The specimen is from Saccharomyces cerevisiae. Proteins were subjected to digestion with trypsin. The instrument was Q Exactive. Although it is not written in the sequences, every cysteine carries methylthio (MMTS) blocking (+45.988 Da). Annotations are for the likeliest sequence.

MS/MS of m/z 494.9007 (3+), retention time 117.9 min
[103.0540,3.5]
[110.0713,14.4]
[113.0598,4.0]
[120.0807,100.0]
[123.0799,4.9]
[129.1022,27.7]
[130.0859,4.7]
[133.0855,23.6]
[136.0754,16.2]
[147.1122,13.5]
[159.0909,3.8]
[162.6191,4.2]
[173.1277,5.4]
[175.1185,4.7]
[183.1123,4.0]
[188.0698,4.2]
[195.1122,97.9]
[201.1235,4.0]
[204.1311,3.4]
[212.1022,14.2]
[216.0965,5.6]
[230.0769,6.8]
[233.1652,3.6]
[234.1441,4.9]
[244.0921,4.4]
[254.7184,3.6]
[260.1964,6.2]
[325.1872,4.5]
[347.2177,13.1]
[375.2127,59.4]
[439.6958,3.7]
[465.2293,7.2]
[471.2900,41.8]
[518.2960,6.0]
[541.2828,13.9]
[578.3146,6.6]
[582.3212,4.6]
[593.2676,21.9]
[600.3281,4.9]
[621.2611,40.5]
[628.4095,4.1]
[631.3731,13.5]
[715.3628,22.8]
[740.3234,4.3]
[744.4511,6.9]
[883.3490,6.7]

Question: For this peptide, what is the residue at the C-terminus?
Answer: Lysine (K).

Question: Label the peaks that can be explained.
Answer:
* 147.1122 = y1
* 260.1964 = y2
* 471.2900 = y4
* 600.3281 = y5
* 715.3628 = y6
* 375.2127 = b3
* 621.2611 = b5
* 883.3490 = b7
* 129.1022 = y1-H2O
* 130.0859 = y1-NH3
* 582.3212 = y5-H2O
* 347.2177 = a3
* 593.2676 = a5
* 212.1022 = PN internal
* 325.1872 = PNL internal
* 120.0807 = immonium F

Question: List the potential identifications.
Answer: RAFPCFDEPNLK (confidence 99%)